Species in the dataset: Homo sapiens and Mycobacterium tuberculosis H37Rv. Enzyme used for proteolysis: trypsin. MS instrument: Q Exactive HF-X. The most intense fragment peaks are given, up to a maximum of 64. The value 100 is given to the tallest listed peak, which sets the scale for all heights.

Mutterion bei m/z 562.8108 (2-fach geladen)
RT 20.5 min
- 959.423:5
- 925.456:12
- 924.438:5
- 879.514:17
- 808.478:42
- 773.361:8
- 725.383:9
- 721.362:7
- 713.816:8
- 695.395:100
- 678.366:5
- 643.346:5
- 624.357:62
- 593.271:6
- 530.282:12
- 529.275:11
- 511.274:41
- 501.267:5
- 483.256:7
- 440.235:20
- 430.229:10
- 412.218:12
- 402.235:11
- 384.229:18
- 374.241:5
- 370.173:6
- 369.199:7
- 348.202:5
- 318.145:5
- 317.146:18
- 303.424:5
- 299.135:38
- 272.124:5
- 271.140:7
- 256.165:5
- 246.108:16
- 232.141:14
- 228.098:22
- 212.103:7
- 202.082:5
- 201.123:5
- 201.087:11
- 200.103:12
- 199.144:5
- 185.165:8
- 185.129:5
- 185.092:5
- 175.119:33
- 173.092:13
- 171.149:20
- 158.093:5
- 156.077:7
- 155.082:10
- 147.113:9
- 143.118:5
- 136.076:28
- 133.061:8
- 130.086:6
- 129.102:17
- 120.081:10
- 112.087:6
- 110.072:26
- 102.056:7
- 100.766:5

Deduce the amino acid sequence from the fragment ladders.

The precursor at m/z 562.8108 with charge 2+ has a neutral mass of 1123.607 Da.

Reading from the C-terminal end, the y series starts at water plus a proton (19.018):
y1 175.119: +156.101 = R
y2 232.141: +57.022 = G
y3 369.199: +137.058 = H
y4 440.235: +71.036 = A
y5 511.274: +71.039 = A
y6 624.357: +113.083 = L/I
y7 695.395: +71.038 = A
y8 808.478: +113.083 = L/I
y9 879.514: +71.036 = A
Step from the final y ion to the whole peptide (MH+): 245.10 = possibly M + N (order not shown)

The b-ion series, read from the N-terminus, with a start of 1.007 (one proton):
b 246.108: +245.101 = possibly M + N (order not shown)
b 317.146: +71.038 = A
b 430.229: +113.083 = L/I
b 501.267: +71.038 = A

The steps fix <gap 245.101>ALALAAHGR, where a mass stands for residues that they leave open. L is written for L/I.

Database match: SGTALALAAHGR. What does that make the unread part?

- SGT: calculated 245.101, observed 245.101
Peptide mass: 1123.610 Da (calculated).

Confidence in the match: secure
Explained peaks:
m/z 175.12: y1
m/z 232.14: y2
m/z 369.20: y3
m/z 440.24: y4
m/z 511.27: y5
m/z 624.36: y6
m/z 695.40: y7
m/z 348.20: y7++
m/z 808.48: y8
m/z 879.51: y9
m/z 246.11: b3
m/z 317.15: b4
m/z 430.23: b5
m/z 501.27: b6
m/z 158.09: y1-NH3
m/z 678.37: y7-NH3
m/z 228.10: b3-H2O
m/z 299.14: b4-H2O
m/z 412.22: b5-H2O
m/z 483.26: b6-H2O
m/z 402.24: a5
m/z 155.08: internal-TA-H2O
m/z 173.09: internal-TA
m/z 185.13: internal-AL
m/z 256.17: internal-ALA
m/z 110.07: H immonium
m/z 112.09: R-NH3 immonium